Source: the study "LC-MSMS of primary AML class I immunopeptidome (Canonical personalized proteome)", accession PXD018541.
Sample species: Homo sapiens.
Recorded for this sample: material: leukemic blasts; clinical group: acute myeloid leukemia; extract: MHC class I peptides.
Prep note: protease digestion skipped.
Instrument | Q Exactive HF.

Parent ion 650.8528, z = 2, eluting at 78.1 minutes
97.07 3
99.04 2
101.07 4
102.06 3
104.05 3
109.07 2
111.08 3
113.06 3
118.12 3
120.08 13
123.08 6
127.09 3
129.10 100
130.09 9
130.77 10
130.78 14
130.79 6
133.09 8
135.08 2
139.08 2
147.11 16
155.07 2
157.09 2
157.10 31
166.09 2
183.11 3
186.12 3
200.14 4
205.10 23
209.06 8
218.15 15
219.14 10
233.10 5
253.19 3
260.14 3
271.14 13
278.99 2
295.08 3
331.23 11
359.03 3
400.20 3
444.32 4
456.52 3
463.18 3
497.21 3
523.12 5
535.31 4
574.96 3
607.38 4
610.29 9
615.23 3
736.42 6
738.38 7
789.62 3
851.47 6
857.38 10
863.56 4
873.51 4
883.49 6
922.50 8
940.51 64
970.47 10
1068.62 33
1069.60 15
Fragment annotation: {"102.06": "immonium E", "104.05": "immonium M", "120.08": "immonium F", "129.10": "y1-H2O", "130.09": "y1-NH3", "147.11": "y1", "186.12": "internal-KG", "200.14": "y2-H2O", "205.10": "a2", "218.15": "y2", "233.10": "b2", "260.14": "internal-MK", "331.23": "y3", "400.20": "b4-H2O", "444.32": "y4", "607.38": "y5", "736.42": "y6", "857.38": "b7", "883.49": "y7", "922.50": "y8-H2O", "940.51": "y8", "970.47": "b8", "1068.62": "y9"}
Sequence: TMKGFEYILAK
P(correct): 99%
Competing matches: none
Modifications: none | Error: +1.0 ppm | Matched intensity: 61% | Cleavages seen: 9 of 10 | From protein: PRELI domain-containing protein 1, mitochondrial (PRELID1, Q9Y255) | Location: 158-168 | Measured neutral mass: 1299.691 Da | Stretches of unproven order: T1-M2